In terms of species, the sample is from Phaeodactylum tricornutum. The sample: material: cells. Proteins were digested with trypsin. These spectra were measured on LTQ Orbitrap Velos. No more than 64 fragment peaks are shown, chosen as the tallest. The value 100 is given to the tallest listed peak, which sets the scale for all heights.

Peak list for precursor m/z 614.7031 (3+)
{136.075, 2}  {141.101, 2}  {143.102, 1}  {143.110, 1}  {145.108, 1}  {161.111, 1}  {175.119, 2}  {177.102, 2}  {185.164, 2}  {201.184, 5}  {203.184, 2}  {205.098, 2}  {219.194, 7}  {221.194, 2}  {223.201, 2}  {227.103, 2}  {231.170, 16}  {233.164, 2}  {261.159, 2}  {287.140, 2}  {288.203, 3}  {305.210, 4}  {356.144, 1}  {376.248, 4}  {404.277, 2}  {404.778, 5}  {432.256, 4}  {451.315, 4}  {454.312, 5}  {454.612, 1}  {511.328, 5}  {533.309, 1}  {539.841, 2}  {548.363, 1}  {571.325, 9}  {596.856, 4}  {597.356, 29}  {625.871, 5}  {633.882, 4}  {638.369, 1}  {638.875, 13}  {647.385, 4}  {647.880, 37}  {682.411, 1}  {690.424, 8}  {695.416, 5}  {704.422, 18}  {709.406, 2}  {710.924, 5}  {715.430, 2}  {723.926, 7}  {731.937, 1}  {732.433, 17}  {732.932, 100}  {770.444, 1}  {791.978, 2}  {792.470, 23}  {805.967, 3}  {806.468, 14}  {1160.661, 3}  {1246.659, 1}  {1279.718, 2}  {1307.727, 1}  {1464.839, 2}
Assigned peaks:
m/z 231.170: y2+ +LV
m/z 376.248: b1+ +[iTRAQ8plex]-A
m/z 404.778: b2++ +K[iTRAQ8plex]
m/z 454.312: b3++ +V
m/z 511.328: b4++ +N
m/z 539.841: b5++ +G
m/z 597.356: b6++ +D
m/z 647.880: b7++ +T
m/z 704.422: b8++ +L
m/z 1464.839: b9+ +G
m/z 732.932: b9++
m/z 806.468: b10++ +F
m/z 638.875: b7-H2O++
m/z 695.416: b8-H2O++
m/z 723.926: b9-H2O++
m/z 177.102: internal-GF-CO
m/z 205.098: internal-GF
m/z 233.164: internal-FL-CO
m/z 261.159: internal-FL
m/z 305.210: tag ion
Candidate sequences: {"[iTRAQ8plex]-AK[iTRAQ8plex]VNGDTLGFLV": "firm, 99%"}
Elemental formula: C70[13C]14H140N20[15N]2O23
Precursor mass error: +0.1 ppm
Explained intensity: 64%
Backbone bonds with an ion: 10 of 11
Protein: Uncharacterized protein (PTTT1_LOCUS51273, A0A8J9X9Z1)
Location: 121-132
Order taken from the database: L11-V12